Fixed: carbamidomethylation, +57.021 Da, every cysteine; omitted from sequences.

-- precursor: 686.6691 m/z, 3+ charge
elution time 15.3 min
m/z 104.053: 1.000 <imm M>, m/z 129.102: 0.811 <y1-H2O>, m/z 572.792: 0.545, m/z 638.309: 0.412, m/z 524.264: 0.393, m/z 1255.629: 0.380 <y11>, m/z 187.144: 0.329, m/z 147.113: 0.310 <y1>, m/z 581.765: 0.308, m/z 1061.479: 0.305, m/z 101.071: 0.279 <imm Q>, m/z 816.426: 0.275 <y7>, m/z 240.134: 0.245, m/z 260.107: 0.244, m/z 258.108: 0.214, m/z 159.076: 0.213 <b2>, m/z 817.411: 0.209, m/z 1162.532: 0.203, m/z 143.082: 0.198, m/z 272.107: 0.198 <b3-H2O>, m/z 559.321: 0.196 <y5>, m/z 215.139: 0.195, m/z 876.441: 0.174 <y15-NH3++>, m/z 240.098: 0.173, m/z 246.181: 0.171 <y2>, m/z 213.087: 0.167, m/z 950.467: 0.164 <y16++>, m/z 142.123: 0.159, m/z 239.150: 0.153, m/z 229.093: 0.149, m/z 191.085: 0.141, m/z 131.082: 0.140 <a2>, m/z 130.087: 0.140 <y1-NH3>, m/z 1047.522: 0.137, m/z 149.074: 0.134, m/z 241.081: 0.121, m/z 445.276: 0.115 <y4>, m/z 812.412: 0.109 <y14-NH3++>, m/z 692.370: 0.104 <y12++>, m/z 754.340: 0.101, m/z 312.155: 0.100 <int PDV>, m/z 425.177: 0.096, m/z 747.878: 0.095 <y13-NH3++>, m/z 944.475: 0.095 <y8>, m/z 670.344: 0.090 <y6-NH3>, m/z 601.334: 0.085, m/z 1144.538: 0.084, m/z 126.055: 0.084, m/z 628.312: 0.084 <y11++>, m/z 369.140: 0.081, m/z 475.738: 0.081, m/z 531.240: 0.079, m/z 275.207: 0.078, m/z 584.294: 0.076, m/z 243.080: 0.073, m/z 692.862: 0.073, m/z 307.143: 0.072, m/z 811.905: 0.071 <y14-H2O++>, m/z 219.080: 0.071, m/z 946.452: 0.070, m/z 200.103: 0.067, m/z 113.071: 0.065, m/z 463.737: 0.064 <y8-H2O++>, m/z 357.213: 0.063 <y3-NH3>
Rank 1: ASMQEQKPDVQEQNAQVK, 99%
Modifications: none
Monoisotopic mass: 2056.9848 Da
Protein match: Apolipoprotein B-100 (LOC106571178, A0A1S3M854)
Location: 573-590
Organism: Salmo salar
Observed mass: 2056.985 Da

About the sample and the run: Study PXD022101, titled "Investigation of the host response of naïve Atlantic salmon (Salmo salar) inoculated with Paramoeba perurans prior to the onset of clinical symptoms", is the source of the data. The sample was sourced from Salmo salar. Naive Atlantic salmon were challenged with the amoeba Paramoeba perurans, the cause of amoebic gill disease, and gill and serum were sampled from unchallenged controls and at 2, 3, 4, 7, 9, 11 and 14 days post-inoculation (four fish per timepoint). Label-free proteomics compared each timepoint with naive controls to characterise the early host immune response. This deposit holds serum runs only. Sample details: material: blood serum. The digestion used trypsin. Data were collected with HCD fragmentation on Q Exactive.